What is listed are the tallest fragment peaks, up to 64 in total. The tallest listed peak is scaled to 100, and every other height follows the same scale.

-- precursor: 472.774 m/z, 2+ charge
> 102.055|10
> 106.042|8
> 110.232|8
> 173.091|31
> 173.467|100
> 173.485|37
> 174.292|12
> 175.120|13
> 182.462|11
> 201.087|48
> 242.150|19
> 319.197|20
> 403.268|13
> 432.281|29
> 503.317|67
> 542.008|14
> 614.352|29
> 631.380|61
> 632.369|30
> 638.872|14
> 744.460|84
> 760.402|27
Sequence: AELQALATK - 0.99
Modified residues: none | Elemental formula: C41H73N11O14 | Theoretical neutral mass: 943.5338 Da | Matched intensity: 58% | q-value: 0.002 | Precursor neutral mass: 943.533 Da
Fragment assignments: y7 (744.460); y5 (503.317); y6 (631.380); b2 (201.087); a2 (173.091); y4 (432.281); y6-NH3 (614.352); y3 (319.197); internal-LQ (242.150); immonium E (102.055)

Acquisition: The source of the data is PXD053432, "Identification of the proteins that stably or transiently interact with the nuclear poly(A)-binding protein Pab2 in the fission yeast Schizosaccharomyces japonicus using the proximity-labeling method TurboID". Source organism: Schizosaccharomyces japonicus. Experimental condition: material: vegetative cells; genotype: parental strain (untagged); treatment: no bait (parental control); extract: streptavidin enrichment of biotinylated proteins. The digest was prepared with trypsin. Data were collected with HCD fragmentation on Orbitrap Fusion.